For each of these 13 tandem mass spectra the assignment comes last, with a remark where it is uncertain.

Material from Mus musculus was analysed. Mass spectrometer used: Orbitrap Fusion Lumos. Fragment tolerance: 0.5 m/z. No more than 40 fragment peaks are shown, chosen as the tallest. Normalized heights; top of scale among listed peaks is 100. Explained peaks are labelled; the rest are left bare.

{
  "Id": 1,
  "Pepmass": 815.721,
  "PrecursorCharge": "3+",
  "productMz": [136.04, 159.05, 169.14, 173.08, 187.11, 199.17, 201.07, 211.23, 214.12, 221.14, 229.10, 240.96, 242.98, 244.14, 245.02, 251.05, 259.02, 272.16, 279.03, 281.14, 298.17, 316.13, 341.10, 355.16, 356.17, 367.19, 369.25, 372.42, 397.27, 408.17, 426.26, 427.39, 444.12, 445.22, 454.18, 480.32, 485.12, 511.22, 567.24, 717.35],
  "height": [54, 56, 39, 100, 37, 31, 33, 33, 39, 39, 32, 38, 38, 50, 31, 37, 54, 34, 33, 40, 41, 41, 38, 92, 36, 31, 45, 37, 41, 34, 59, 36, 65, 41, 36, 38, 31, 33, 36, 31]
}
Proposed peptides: not identified

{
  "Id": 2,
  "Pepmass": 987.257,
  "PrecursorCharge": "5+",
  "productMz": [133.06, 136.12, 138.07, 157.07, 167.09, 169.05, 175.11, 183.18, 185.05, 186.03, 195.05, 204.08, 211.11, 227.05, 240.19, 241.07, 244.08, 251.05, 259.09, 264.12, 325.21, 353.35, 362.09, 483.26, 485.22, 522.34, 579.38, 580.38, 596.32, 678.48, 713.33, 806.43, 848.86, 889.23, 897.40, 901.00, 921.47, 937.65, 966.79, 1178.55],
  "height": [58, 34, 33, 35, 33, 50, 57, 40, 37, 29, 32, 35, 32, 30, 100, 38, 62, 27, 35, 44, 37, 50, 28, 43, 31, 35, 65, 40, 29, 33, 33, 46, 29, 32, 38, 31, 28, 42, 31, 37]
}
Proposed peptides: unidentified

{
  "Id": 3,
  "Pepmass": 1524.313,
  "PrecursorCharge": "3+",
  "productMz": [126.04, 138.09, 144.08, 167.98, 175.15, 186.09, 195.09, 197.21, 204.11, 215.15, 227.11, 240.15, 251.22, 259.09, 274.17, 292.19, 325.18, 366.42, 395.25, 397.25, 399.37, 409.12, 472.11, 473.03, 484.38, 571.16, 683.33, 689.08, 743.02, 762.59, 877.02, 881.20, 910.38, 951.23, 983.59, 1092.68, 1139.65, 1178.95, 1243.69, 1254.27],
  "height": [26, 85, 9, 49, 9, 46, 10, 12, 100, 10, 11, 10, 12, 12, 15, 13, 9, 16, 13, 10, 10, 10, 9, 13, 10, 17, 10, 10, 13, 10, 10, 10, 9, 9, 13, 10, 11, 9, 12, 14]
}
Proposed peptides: not identified

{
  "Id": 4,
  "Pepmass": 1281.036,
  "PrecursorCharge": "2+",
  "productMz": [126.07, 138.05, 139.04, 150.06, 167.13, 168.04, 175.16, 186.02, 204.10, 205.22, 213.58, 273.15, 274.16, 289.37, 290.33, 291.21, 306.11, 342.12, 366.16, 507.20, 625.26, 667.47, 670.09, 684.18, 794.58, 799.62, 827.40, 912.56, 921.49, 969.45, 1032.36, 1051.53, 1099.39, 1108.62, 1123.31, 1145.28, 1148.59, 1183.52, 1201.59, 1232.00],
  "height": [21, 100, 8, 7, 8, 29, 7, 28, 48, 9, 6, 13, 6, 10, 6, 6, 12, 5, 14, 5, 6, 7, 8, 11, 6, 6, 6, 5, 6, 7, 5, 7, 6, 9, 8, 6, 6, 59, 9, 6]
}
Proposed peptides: unassigned

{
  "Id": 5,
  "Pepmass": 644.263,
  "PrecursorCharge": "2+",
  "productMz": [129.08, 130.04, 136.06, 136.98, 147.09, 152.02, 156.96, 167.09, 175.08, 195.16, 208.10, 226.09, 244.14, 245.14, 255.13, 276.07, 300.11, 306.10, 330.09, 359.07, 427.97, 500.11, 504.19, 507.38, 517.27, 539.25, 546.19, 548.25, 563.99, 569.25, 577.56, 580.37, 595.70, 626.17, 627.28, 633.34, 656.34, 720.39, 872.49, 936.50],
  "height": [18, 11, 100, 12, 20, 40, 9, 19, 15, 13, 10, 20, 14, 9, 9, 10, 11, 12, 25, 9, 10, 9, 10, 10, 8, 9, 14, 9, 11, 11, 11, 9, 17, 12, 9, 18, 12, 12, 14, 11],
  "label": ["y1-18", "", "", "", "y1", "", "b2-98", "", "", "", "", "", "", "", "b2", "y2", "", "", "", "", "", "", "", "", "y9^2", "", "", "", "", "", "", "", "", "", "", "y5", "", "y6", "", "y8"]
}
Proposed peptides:
- SS(ph)PSESPLM(ox)EK | 0.75
- S(ph)SPSESPLM(ox)EK | 0.20
Localization is not certain.
Organism: Mus musculus

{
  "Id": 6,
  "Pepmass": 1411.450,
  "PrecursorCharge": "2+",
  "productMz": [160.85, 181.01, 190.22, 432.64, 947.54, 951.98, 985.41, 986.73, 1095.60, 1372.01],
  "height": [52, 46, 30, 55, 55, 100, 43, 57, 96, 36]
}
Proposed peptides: no reliable match

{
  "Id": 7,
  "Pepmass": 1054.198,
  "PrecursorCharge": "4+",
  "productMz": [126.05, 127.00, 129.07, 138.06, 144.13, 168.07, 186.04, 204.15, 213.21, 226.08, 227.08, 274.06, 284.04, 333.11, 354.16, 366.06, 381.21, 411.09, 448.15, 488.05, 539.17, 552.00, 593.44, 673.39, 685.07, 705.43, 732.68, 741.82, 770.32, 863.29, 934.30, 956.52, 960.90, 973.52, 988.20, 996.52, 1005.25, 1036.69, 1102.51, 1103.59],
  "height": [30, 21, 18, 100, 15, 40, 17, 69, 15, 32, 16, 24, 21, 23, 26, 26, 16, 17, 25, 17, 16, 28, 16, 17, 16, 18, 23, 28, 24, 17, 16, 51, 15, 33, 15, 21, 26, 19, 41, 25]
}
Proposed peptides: no reliable match

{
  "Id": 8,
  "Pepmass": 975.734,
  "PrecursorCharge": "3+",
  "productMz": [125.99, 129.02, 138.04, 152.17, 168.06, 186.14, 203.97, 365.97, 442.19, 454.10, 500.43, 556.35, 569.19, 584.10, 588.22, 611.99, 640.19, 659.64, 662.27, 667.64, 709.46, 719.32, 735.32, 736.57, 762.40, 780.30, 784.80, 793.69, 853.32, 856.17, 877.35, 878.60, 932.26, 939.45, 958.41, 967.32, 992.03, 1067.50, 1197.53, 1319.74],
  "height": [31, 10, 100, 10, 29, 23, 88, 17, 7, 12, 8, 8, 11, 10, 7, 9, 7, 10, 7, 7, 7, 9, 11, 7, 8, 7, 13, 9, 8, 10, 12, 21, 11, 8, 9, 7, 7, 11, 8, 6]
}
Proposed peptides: no reliable match

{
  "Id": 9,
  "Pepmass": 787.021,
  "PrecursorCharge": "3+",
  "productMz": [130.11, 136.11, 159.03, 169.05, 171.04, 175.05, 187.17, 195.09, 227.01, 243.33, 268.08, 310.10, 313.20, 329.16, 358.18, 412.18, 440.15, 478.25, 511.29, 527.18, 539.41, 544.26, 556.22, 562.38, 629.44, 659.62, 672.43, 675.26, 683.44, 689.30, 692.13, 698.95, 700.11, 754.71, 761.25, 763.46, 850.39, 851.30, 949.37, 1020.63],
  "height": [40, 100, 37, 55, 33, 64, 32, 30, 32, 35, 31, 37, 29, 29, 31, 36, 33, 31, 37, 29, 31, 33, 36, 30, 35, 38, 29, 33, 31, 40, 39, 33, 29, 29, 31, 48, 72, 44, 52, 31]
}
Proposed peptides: none found

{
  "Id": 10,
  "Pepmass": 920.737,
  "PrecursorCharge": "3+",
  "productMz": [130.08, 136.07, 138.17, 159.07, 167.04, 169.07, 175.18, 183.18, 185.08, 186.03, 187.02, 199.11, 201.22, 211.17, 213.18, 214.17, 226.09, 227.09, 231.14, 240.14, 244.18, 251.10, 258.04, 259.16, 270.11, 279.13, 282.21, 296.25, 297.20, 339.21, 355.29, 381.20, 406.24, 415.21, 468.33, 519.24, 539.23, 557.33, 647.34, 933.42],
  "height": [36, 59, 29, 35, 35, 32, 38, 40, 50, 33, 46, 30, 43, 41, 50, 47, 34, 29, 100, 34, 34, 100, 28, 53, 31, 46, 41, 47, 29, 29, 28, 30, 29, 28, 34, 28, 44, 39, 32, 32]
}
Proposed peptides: not identified

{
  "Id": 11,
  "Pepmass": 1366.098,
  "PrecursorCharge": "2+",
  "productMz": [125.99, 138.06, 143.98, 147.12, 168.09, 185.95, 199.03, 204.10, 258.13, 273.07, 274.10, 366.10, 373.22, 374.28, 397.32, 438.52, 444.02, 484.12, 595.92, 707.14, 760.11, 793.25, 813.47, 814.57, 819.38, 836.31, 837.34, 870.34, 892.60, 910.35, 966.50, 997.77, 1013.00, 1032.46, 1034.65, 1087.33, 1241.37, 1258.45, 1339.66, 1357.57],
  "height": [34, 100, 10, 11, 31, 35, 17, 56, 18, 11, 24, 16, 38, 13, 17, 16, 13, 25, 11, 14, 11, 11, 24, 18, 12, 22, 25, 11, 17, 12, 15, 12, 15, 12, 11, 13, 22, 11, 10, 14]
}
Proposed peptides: unassigned

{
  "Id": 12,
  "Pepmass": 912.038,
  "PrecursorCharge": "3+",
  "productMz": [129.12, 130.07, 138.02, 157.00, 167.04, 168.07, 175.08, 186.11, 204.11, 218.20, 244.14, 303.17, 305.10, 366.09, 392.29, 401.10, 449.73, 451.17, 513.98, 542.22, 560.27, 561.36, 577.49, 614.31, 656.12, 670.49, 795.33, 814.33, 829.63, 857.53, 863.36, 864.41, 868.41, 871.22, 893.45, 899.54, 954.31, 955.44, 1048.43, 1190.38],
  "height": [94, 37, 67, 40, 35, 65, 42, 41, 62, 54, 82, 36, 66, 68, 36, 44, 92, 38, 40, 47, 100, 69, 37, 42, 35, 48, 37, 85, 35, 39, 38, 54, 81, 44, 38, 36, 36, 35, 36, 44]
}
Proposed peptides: not identified

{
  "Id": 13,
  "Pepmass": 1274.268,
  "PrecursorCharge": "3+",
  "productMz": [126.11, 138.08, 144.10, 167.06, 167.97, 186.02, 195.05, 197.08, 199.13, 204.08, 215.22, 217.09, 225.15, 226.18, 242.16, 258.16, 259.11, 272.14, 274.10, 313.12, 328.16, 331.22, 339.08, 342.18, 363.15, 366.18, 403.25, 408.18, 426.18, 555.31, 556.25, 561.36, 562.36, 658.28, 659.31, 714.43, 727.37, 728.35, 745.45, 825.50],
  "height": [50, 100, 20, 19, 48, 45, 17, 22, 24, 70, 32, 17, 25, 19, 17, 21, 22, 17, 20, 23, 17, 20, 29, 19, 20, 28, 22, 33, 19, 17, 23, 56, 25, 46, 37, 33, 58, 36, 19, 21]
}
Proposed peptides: no reliable match